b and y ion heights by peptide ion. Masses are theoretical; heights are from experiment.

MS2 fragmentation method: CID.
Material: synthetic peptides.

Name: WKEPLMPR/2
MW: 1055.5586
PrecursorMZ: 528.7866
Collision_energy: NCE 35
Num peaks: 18
175.119 1 y(1)
271.142 2 b(4)²⁺
272.172 7 y(2)
307.178 1 y(5)²⁺
315.182 24 b(2)
393.204 1 b(6)²⁺
403.212 3 y(3)
435.747 9 y(7)²⁺
441.731 1 b(7)²⁺
444.224 40 b(3)
516.296 1 y(4)
541.277 1 b(4)
613.349 91 y(5)
654.361 1 b(5)
742.392 100 y(6)
785.401 4 b(6)
870.487 3 y(7)
882.454 2 b(7)

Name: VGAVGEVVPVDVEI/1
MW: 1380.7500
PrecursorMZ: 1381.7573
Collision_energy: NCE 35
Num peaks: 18
475.240 1 y(4)
513.267 7 b(6)
574.308 1 y(5)
612.335 32 b(7)
671.361 100 y(6)
711.404 67 b(8)
770.429 27 y(7)
808.456 9 b(9)
869.498 4 y(8)
907.525 22 b(10)
998.540 1 y(9)
1022.552 37 b(11)
1055.562 8 y(10)
1121.620 57 b(12)
1154.630 4 y(11)
1225.667 3 y(12)
1250.663 42 b(13)
1282.689 1 y(13)

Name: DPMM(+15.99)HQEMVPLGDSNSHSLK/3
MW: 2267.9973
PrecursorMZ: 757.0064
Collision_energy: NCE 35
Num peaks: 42
260.197 2 y(2)
286.164 3 y(5)²⁺
343.185 2 y(6)²⁺
344.127 6 b(3)
347.229 5 y(3)
386.701 11 y(7)²⁺
443.165 2 b(7)²⁺
444.215 3 y(8)²⁺
472.725 14 y(9)²⁺
484.288 6 y(4)
491.163 4 b(4)
508.685 20 b(8)²⁺
529.267 10 y(10)²⁺
558.220 23 b(9)²⁺
571.320 9 y(5)
577.794 100 y(11)²⁺
606.746 19 b(10)²⁺
627.328 19 y(12)²⁺
628.222 9 b(5)
663.288 12 b(11)²⁺
685.363 16 y(6)
691.799 17 b(12)²⁺
692.848 25 y(13)²⁺
749.312 5 b(13)²⁺
772.395 16 y(7)
849.850 3 b(15)²⁺
887.422 13 y(8)
893.366 2 b(16)²⁺
944.443 36 y(9)
963.446 12 y(17)²⁺
1005.411 5 b(18)²⁺
1016.363 35 b(8)
1028.966 6 y(18)²⁺
1057.527 11 y(10)
1061.953 13 b(19)²⁺
1115.432 47 b(9)
1154.580 48 y(11)
1212.485 1 b(10)
1253.648 4 y(12)
1325.569 2 b(11)
1384.689 1 y(13)
1497.617 1 b(13)